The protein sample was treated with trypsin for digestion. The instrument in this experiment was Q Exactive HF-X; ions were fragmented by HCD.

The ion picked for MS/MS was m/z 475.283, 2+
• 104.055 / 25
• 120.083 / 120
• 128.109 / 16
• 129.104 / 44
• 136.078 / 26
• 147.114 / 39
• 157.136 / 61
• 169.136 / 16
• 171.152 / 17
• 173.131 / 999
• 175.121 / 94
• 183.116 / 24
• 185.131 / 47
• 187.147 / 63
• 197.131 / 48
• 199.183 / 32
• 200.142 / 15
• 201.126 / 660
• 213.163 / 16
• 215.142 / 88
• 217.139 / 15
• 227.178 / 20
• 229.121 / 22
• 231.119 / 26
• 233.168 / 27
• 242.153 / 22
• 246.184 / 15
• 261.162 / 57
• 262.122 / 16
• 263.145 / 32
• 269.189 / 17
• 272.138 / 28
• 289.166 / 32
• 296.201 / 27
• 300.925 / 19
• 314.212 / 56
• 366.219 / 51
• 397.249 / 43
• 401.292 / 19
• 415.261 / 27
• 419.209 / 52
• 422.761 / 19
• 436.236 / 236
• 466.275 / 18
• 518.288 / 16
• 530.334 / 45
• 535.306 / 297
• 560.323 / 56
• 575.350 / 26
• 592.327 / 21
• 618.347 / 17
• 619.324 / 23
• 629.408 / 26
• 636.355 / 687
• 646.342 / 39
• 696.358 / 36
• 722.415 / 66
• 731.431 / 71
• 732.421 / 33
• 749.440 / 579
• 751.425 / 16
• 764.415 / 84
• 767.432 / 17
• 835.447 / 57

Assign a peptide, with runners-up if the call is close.
SLLTVFNR (prob. 99%)

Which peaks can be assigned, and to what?
175.121,y1
289.166,y2
436.236,y3
535.306,y4
636.355,y5
749.440,y6
201.126,b2
314.212,b3
415.261,b4
272.138,y2-NH3
419.209,y3-NH3
618.347,y5-H2O
619.324,y5-NH3
731.431,y6-H2O
732.421,y6-NH3
366.219,y6-H2O 2+
422.761,y7-H2O 2+
183.116,b2-H2O
296.201,b3-H2O
397.249,b4-H2O
173.131,a2
466.275,p-H2O 2+
187.147,int LT-CO
197.131,int LT-H2O
199.183,int LL-CO
215.142,int LT
227.178,int LL
262.122,int FN
120.083,imm(F)

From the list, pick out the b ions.
b2, b3 and b4.

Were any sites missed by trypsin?
No.

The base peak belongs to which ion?
The identity of the m/z 173.131 peak is a2: the first 2 residues (SL), charge 1+, minus CO.